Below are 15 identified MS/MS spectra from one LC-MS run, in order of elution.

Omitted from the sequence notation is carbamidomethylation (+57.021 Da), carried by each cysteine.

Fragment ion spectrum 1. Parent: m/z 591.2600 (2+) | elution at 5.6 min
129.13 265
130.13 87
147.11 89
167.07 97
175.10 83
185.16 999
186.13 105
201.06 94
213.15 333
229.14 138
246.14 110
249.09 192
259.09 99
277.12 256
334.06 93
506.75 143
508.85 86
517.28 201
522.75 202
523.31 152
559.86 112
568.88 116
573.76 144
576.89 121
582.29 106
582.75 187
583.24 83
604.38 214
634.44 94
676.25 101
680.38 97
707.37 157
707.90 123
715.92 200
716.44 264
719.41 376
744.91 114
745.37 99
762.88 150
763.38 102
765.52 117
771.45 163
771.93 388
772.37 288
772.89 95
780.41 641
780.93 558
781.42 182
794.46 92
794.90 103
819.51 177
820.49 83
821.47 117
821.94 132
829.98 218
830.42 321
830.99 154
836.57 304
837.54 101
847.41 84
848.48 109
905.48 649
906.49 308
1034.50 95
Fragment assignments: y1 +R = 175.10, y2 +A = 246.14, y5 +ASI = 517.28, y6 +S = 604.38, y7 +D = 719.41, y8 +E = 848.48, y9 +G = 905.48, y10 +E = 1034.50, b2 +M[+15.9949]E = 277.12, b3 +G = 334.06, y2-17 = 229.14, b2-18 = 259.09, a2 = 249.09, prec-18^2 = 582.29, y9 isotope = 906.49
Candidate sequences:
1) M[+15.9949]EGEDSASIAR | 0.99
Calculated mass: 1180.5030 Da
Share of listed intensity explained: 25%
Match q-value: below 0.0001
Protein: DUF1512 domain-containing protein (Nmar_0599, A9A366)
Position in protein: 278-288
Observed mass: 1180.505 Da

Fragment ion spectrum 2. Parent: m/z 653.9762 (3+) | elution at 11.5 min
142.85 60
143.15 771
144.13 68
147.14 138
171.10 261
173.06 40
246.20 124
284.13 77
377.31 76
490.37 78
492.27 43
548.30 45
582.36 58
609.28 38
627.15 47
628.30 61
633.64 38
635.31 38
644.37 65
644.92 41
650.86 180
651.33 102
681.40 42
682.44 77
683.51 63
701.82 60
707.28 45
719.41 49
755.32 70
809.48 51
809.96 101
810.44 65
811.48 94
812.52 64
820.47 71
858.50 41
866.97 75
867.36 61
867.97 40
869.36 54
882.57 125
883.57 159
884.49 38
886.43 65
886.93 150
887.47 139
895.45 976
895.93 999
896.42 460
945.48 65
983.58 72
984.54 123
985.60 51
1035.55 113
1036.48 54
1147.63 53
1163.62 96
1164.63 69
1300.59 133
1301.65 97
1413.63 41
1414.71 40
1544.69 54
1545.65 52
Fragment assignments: y1 +K = 147.14, y2 +V = 246.20, y3 +M = 377.31, y4 +L = 490.37, y6 +ND = 719.41, y7 +T = 820.47, y9 +NT = 1035.55, y10 +Q = 1163.62, y10^2 = 582.36, y11 +H = 1300.59, y11^2 = 650.86, y14^2 +DTT = 809.48, y15^2 +D = 866.97, y16^2 +G = 895.45, b2 +AV = 171.10, y16-18^2 = 886.43, a2 = 143.15, y9 isotope = 1036.48, y10 isotope = 1164.63, y11 isotope = 1301.65
Candidate sequences:
1) AVGDDTTHQNTTNDLMVK | 0.99
Calculated mass: 1958.9004 Da
Share of listed intensity explained: 45%
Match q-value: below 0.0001
Protein: uroporphyrinogen-III C-methyltransferase (Nmar_0492, A9A1A2)
Position in protein: 58-75
Observed mass: 1958.907 Da

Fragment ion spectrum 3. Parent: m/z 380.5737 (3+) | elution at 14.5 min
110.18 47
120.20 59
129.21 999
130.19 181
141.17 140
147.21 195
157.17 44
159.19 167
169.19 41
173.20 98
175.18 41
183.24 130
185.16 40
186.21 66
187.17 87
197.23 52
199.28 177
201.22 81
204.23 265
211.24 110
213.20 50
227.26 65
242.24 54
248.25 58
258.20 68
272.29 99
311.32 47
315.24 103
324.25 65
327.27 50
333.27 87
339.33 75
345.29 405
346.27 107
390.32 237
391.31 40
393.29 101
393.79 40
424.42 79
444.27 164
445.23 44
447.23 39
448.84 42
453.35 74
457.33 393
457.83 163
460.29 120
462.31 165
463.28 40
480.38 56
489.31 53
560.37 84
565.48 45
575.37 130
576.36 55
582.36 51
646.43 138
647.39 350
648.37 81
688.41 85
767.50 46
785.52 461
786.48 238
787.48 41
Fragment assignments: y1 +K = 147.21, y2 +G = 204.23, y3 +E = 333.27, y4 +E = 462.31, y5 +I = 575.37, y6 +L = 688.41, y7 +P = 785.52, y7^2 = 393.29, y8^2 +K = 457.33, b2 +II = 227.26, b5 +KPL = 565.48, y1-18 = 129.21, y2-18 = 186.21, y2-17 = 187.17, y3-18 = 315.24, y4-18 = 444.27, y7-18 = 767.50, a2 = 199.28, a3 = 327.27, a4 = 424.42, y4 isotope = 463.28, y5 isotope = 576.36, y7 isotope = 786.48
Candidate sequences:
1) IIKPLIEEGK | 0.99
Calculated mass: 1138.6962 Da
Share of listed intensity explained: 51%
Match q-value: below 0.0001
Protein: Glutamate--tRNA ligase (gltX, A9A423)
Position in protein: 339-348
Observed mass: 1138.699 Da

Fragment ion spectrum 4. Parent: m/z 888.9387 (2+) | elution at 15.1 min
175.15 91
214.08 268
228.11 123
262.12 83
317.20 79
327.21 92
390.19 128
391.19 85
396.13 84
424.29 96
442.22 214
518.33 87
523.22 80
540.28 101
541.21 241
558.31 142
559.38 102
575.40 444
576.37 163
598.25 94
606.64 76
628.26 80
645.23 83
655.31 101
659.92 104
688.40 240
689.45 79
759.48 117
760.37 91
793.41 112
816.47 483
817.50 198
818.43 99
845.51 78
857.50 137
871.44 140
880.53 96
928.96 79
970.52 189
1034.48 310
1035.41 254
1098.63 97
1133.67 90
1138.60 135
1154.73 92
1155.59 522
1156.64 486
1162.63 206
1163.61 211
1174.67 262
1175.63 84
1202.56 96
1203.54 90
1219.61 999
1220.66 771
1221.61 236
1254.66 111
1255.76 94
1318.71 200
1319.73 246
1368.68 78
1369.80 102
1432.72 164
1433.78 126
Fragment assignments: y1 +R = 175.15, y2 +S = 262.12, y3 +Q = 390.19, y4 +Q = 518.33, y5 +G = 575.40, y6 +L = 688.40, y7 +A = 759.48, y8 +G = 816.47, y10 +M[+15.9949]A = 1034.48, y11 +Q = 1162.63, y12 +G = 1219.61, y13 +V = 1318.71, y13^2 = 659.92, y14 +N = 1432.72, b6 = 558.31, b13 = 1202.56, b3-18 = 214.08, b4-18 = 327.21, b5-17 = 442.22, b6-18 = 540.28, b6-17 = 541.21, b7-17 = 598.25, a4 = 317.20, y5 isotope = 576.37, y6 isotope = 689.45, y8 isotope = 817.50, y10 isotope = 1035.41, b13 isotope = 1203.54, y12 isotope = 1220.66, y14 isotope = 1433.78
Candidate sequences:
1) GSSLNVGQM[+15.9949]AGALGQQSR | 0.99
Calculated mass: 1775.8584 Da
Share of listed intensity explained: 58%
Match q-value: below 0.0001
Protein: Multifunctional fusion protein (rpo1C, A9A460)
Position in protein: 732-749
Observed mass: 1775.863 Da

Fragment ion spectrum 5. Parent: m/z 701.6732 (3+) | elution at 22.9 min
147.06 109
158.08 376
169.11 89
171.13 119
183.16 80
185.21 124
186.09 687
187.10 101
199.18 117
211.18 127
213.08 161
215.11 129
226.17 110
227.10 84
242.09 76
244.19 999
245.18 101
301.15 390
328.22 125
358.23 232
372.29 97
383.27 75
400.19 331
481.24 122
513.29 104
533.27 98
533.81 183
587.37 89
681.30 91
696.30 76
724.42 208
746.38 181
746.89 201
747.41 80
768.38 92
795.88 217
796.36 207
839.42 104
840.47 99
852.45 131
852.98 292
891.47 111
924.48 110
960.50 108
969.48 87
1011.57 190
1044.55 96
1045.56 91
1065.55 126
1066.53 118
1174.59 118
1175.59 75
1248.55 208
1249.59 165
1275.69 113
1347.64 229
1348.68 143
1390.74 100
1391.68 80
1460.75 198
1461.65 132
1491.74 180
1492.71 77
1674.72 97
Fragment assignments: y1 +K = 147.06, y2 +P = 244.19, y5 +NND = 587.37, y6 +H = 724.42, y8 +SI = 924.48, y9 +S = 1011.57, y10 +Y = 1174.59, y11 +T = 1275.69, y12 +D = 1390.74, y13 +T = 1491.74, y13^2 = 746.38, y14^2 +V = 795.88, y15^2 +I = 852.45, b2 +NA = 186.09, b3 +D = 301.15, b4 +V = 400.19, b5 +I = 513.29, y2-18 = 226.17, b2-17 = 169.11, b4-17 = 383.27, a2 = 158.08, y10 isotope = 1175.59, y12 isotope = 1391.68, y13 isotope = 1492.71
Candidate sequences:
1) NADVIVTDTYSSIHNNDPK | 0.99
Calculated mass: 2101.9916 Da
Share of listed intensity explained: 50%
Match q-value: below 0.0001
Protein: Ornithine carbamoyltransferase (Nmar_0397, A9A594)
Position in protein: 216-234
Observed mass: 2101.998 Da

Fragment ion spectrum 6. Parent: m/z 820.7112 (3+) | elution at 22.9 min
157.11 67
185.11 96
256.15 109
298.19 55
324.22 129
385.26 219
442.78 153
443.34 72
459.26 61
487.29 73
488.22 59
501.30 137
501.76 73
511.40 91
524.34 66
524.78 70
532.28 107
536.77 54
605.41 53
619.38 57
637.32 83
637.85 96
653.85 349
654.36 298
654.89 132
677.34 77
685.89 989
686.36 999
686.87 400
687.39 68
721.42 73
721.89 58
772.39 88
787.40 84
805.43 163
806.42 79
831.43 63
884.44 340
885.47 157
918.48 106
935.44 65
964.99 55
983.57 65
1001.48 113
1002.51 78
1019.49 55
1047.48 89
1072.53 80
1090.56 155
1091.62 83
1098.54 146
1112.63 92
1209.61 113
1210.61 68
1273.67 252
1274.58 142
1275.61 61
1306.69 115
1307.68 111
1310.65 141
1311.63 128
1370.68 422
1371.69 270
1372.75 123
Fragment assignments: y4 = 511.40, y6 +M[+15.9949]E = 787.40, y7 +P = 884.44, y7^2 = 442.78, y8 +Y = 1047.48, y8^2 = 524.34, y10 +PE = 1273.67, y10^2 = 637.32, y11 +P = 1370.68, y11^2 = 685.89, y12^2 +A = 721.42, y17^2 = 964.99, b2 +SP = 185.11, b3 +A = 256.15, b4 +E = 385.26, b5 +F = 532.28, b6 +S = 619.38, b8 +GE = 805.43, b9 +I = 918.48, b10 +T = 1019.49, b11 +A = 1090.56, b10-18 = 1001.48, b11-18 = 1072.53, b11-18^2 = 536.77, b8 isotope = 806.42, y7 isotope = 885.47, b10-18 isotope = 1002.51, b11 isotope = 1091.62, y10 isotope = 1274.58, y11 isotope = 1371.69
Candidate sequences:
1) SPAEFSGEITAPPEYPM[+15.9949]EHAQR | 0.99
Calculated mass: 2459.1063 Da
Share of listed intensity explained: 51%
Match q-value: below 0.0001
Protein: Sulfurtransferase (Nmar_0441, A9A5D8)
Position in protein: 170-191
Observed mass: 2459.112 Da

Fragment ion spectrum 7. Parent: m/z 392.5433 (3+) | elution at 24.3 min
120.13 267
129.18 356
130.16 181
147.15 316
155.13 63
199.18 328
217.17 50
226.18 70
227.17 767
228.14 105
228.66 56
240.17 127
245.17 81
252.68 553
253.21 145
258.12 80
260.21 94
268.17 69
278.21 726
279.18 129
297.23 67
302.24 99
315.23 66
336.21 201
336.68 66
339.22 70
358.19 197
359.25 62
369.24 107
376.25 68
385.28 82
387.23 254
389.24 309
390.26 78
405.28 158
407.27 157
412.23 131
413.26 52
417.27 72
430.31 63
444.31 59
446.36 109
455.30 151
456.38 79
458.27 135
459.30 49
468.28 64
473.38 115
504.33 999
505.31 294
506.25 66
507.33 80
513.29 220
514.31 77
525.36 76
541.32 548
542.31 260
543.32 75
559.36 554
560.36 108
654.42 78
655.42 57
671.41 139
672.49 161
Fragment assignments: y1 +K = 147.15, y2 +M = 278.21, y3 +E = 407.27, y4 +P = 504.33, y4^2 = 252.68, b2 +EK = 258.12, b3 +F = 405.28, b5 +PG = 559.36, b6 +L = 672.49, b6^2 = 336.68, b7^2 +P = 385.28, y1-18 = 129.18, y2-18 = 260.21, y3-18 = 389.24, b2-18 = 240.17, b3-18 = 387.23, b5-18 = 541.32, b6-18 = 654.42, Imm-F = 120.13, y4 isotope = 505.31, b5-18 isotope = 542.31, b5 isotope = 560.36
Candidate sequences:
1) EKFPGLPEMK | 0.99
Calculated mass: 1174.6056 Da
Share of listed intensity explained: 57%
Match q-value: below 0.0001
Protein: Endonuclease GajA/Old nuclease/RecF-like AAA domain-containing protein (Nmar_1398, A9A3N2)
Position in protein: 88-97
Observed mass: 1174.608 Da

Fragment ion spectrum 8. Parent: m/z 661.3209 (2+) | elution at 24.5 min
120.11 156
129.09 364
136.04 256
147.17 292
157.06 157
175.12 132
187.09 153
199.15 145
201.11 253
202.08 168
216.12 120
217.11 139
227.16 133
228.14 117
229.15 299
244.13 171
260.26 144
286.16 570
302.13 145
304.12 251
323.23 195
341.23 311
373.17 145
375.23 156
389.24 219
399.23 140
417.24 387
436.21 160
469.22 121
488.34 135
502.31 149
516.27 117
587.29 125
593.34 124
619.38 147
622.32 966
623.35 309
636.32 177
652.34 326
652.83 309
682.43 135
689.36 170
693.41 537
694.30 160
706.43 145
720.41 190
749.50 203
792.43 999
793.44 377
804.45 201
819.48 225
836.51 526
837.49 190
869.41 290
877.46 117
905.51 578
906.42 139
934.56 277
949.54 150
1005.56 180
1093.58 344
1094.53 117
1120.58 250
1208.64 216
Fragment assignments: y1 +K = 147.17, y2 +L = 260.26, y3 +D = 375.23, y4 +I = 488.34, y5 +M = 619.38, y6 +T = 720.41, y7 +V = 819.48, y8 +D = 934.56, y9 +A = 1005.56, y10 +D = 1120.58, y1-18 = 129.09, prec-18^2 = 652.34
Candidate sequences:
1) NSDADVTMIDLK | 0.90
2) IDGMIVAPCSMK | 0.05
Calculated mass: 1320.6231 Da
Share of listed intensity explained: 17%
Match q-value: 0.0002
Protein: Dihydropyrimidinase (Nmar_0214, A9A2Y2)
Position in protein: 393-404
Observed mass: 1320.627 Da

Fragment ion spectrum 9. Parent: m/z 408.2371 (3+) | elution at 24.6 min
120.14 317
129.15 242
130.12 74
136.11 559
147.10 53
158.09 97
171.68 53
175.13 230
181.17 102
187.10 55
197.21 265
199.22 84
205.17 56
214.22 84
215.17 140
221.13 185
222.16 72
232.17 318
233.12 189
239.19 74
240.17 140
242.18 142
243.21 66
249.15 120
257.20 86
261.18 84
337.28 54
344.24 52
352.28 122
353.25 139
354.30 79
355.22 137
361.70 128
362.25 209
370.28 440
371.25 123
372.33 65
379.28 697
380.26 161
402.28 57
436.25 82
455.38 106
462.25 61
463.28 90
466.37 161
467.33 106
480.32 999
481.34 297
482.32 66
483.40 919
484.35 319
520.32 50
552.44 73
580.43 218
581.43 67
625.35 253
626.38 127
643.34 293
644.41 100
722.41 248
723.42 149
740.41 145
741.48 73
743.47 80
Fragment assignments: y1 +R = 175.13, y2 +G = 232.17, y3 +F = 379.28, y4 +T = 480.32, y5 +Y = 643.34, y6 +P = 740.41, b2 +KQ = 257.20, b2^2 = 129.15, b3 +I = 370.28, b4 +L = 483.40, b4^2 = 242.18, b5 +P = 580.43, b6 +Y = 743.47, y1-17 = 158.09, y2-17 = 215.17, y4-18 = 462.25, y4-17 = 463.28, y5-18 = 625.35, y6-18 = 722.41, b2-18 = 239.19, b2-17 = 240.17, b3-18 = 352.28, b3-17 = 353.25, b4-17 = 466.37, a4 = 455.38, prec-18^3 = 402.28, Imm-F = 120.14, Imm-Y = 136.11, b3 isotope = 371.25, y3 isotope = 380.26, y4 isotope = 481.34, b4 isotope = 484.35, b5 isotope = 581.43, y5-18 isotope = 626.38, y5 isotope = 644.41, y6-18 isotope = 723.42, y6 isotope = 741.48
Candidate sequences:
1) KQILPYTFGR | 0.99
Calculated mass: 1221.6870 Da
Share of listed intensity explained: 77%
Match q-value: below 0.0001
Protein: Small ribosomal subunit protein uS7 (rps7, A9A467)
Position in protein: 33-42
Observed mass: 1221.689 Da

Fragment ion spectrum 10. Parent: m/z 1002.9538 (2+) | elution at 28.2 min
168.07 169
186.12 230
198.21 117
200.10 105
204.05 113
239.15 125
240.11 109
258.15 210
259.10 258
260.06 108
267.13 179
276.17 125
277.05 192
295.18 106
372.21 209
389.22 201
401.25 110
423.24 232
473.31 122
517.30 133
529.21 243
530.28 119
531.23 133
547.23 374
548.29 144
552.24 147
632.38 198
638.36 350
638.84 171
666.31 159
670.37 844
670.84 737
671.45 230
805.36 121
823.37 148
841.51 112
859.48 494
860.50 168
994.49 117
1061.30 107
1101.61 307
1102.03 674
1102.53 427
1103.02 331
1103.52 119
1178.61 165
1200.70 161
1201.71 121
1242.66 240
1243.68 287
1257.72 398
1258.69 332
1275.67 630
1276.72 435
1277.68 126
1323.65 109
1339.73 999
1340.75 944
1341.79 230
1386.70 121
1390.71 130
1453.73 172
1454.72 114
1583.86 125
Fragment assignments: y4 = 473.31, y10 = 1242.66, y11 +P = 1339.73, y11^2 = 670.37, y12 +N = 1453.73, b2 +YM = 295.18, b3 +Q = 423.24, b4 +E = 552.24, b5 +N = 666.31, b2-18 = 277.05, a2 = 267.13, a5 = 638.36, y11 isotope = 1340.75, y12 isotope = 1454.72
Candidate sequences:
1) YMQENPPNTM[+15.9949]YFNLAR | 0.90
Calculated mass: 2003.8870 Da
Share of listed intensity explained: 30%
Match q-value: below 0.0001
Protein: Serine--pyruvate transaminase (Nmar_1731, A9A2V0)
Position in protein: 210-225
Observed mass: 2003.893 Da

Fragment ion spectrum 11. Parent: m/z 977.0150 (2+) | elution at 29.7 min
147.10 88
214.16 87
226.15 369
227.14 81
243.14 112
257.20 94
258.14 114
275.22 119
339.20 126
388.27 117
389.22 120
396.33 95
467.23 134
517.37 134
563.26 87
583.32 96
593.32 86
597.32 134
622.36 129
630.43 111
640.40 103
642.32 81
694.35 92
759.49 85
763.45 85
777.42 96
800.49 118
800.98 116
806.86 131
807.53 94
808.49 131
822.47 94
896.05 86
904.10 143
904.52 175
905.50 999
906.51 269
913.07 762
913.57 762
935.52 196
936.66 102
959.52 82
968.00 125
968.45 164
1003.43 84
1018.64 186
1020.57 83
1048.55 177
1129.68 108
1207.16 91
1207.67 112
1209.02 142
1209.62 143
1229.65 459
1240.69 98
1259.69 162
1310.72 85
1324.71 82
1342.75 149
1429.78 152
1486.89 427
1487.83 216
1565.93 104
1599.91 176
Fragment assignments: y1 +K = 147.10, y2 +Q = 275.22, y3 +I = 388.27, y4 +E = 517.37, y5 +L = 630.43, y6 +F = 777.42, y11 = 1229.65, y12 +L = 1342.75, y13 +S = 1429.78, y14 +G = 1486.89, y15 +L = 1599.91, y15^2 = 800.49, y17^2 +PQ = 913.07, b3 +GAP = 226.15, b5 +QL = 467.23, b16 = 1565.93, y2-18 = 257.20, y2-17 = 258.14, y6-18 = 759.49, y12-18 = 1324.71, b7-18 = 593.32, b9-18 = 763.45, a7 = 583.32, b18^2 or y17-18^2 = 904.10, prec-18^2 = 968.00, y14 isotope = 1487.83
Candidate sequences:
1) GAPQLGSLGSGNHFLEIQK | 0.99
Calculated mass: 1952.0116 Da
Share of listed intensity explained: 43%
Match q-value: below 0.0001
Protein: tRNA-splicing ligase RtcB (rtcB, A9A3T7)
Position in protein: 193-211
Observed mass: 1952.015 Da

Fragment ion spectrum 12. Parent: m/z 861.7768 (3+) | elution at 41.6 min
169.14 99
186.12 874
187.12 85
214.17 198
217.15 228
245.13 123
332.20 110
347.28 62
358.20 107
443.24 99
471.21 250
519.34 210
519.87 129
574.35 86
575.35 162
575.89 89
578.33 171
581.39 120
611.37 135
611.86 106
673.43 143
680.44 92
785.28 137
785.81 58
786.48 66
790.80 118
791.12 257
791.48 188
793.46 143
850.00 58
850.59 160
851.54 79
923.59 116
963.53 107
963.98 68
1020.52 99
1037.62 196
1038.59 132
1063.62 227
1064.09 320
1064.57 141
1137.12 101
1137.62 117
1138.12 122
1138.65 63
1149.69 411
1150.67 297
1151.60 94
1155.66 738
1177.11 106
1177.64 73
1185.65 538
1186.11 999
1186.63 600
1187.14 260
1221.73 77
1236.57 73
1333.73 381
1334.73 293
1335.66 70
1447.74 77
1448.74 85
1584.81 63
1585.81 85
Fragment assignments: y3 +AEK = 347.28, y5 +SF = 581.39, y6 +V = 680.44, y7 +I = 793.46, y8 +G = 850.59, y11 +PSD = 1149.69, y11^2 = 575.35, y12 +S = 1236.57, y13 +P = 1333.73, y14 +N = 1447.74, y15 +H = 1584.81, y18^2 +EVI = 963.53, y19^2 +L = 1020.52, y20^2 +S = 1063.62, y21^2 +F = 1137.12, y22^2 +P = 1185.65, y22^3 = 791.12, b2 +NV = 214.17, a2 = 186.12, y8 isotope = 851.54, y11 isotope = 1150.67, y13 isotope = 1334.73, y14 isotope = 1448.74
Candidate sequences:
1) NVPFSLEVIHNPSPSDGIVSFAEK | 0.99
Calculated mass: 2582.3017 Da
Share of listed intensity explained: 41%
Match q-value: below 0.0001
Protein: UspA domain protein (Nmar_1274, A9A1J1)
Position in protein: 79-102
Observed mass: 2582.309 Da

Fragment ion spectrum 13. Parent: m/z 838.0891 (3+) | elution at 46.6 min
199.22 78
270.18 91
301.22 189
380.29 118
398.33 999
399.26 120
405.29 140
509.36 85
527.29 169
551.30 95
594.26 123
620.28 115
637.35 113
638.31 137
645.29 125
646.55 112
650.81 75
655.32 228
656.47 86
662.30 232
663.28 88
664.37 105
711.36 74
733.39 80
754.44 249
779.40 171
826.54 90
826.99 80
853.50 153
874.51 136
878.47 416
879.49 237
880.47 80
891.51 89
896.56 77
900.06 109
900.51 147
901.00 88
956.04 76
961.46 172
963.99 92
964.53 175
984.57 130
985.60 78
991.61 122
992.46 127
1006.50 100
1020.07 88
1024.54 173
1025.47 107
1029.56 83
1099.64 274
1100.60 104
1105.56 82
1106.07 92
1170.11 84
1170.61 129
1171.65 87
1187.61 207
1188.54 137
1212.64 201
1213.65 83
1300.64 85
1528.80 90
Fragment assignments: y3 +PGK = 301.22, y4 +P = 398.33, y5 +E = 527.29, y7 +VQ = 754.44, y8 +V = 853.50, y9 +M = 984.57, y10 +D = 1099.64, y11 +L = 1212.64, b3 +QYL = 405.29, b8 = 896.56, b9 +Q = 1024.54, b10 +Y = 1187.61, b11 +I = 1300.64, b11^2 = 650.81, b13 +LD = 1528.80, y4-18 = 380.29, y5-18 = 509.36, y18-18^2 = 963.99, b4-17 = 551.30, b8-18 = 878.47, b9-18 = 1006.50, b10-17 = 1170.61, b5-18 or y6-18 = 637.35, b5-17 or y6-17 = 638.31, b5 or y6 = 655.32, y4 isotope = 399.26, b8-18 isotope = 879.49, y9 isotope = 985.60, b9 isotope = 1025.47, y10 isotope = 1100.60, b10-17 isotope = 1171.65, b10 isotope = 1188.54, y11 isotope = 1213.65
Candidate sequences:
1) QYLYSPSGQYILDMVVQEPPGK | 0.99
Calculated mass: 2511.2356 Da
Share of listed intensity explained: 63%
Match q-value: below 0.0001
Protein: Peptidase (Nmar_0467, A9A177)
Position in protein: 314-335
Observed mass: 2511.245 Da

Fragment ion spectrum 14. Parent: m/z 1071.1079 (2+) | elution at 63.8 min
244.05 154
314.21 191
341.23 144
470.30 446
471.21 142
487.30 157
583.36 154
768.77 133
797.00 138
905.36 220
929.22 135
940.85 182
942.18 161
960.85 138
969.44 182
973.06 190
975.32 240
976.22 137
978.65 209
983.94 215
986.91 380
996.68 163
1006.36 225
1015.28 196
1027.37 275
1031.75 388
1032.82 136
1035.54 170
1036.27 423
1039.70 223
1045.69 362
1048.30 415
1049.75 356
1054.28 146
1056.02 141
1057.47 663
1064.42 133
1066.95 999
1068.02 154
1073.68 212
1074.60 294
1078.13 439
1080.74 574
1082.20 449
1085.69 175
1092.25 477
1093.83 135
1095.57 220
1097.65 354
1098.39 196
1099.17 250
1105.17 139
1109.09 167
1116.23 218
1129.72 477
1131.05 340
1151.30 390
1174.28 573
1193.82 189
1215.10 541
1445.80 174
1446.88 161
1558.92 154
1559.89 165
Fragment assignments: y4 = 487.30, y13 = 1445.80, y14 +I = 1558.92, b3 +IIN = 341.23, b4 +E = 470.30, b5 +I = 583.36, b9 = 1039.70, b4 isotope = 471.21, y13 isotope = 1446.88, y14 isotope = 1559.89
Candidate sequences:
1) IINEIITELENATSIVIQK | 0.90
Calculated mass: 2140.1991 Da
Share of listed intensity explained: 11%
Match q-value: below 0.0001
Protein: Response regulator receiver protein (Nmar_0465, A9A175)
Position in protein: 109-127
Observed mass: 2140.201 Da

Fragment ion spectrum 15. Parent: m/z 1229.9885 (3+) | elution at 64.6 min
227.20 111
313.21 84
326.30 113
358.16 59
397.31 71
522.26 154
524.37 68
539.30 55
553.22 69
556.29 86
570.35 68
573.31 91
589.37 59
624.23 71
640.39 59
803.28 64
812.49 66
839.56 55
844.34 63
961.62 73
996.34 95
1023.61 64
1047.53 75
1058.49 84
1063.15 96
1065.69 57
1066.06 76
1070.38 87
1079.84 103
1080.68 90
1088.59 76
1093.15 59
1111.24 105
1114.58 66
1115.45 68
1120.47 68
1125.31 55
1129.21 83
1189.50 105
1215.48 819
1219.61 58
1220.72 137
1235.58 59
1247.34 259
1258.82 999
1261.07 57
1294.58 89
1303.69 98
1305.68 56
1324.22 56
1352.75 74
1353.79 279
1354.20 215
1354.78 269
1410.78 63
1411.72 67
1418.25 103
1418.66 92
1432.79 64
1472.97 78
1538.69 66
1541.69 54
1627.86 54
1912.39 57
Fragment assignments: y20^2 = 1093.15, y25^2 = 1353.79, y26^2 +E = 1418.25, b2 +LI = 227.20, b3 +V = 326.30, b10 = 1079.84, b12 +PE = 1305.68, b18^2 = 961.62, b26^2 = 1411.72, y3-18 = 313.21, b20-18^2 = 1065.69
Candidate sequences:
1) LIVIAEDVEPPEVVAHLPILCEEQGAAFAFVPSK | 0.90
Calculated mass: 3686.9270 Da
Share of listed intensity explained: 15%
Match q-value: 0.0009
Protein: Large ribosomal subunit protein eL8 (rpl7ae, A9A2Z3)
Position in protein: 50-83
Observed mass: 3686.944 Da

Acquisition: Source organism: Nitrosopumilus maritimus SCM1. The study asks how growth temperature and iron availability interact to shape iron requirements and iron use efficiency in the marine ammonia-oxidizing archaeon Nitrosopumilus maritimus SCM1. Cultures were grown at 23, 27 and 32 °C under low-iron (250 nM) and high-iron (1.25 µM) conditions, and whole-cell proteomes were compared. Sample conditions: strain: SCM1; material: whole cells; medium: trace metal clean medium with 1 mM ammonia. Protein cleavage by trypsin. The measurements were made on Orbitrap Fusion. Fragments were measured at unit resolution, so match them within 0.5 m/z.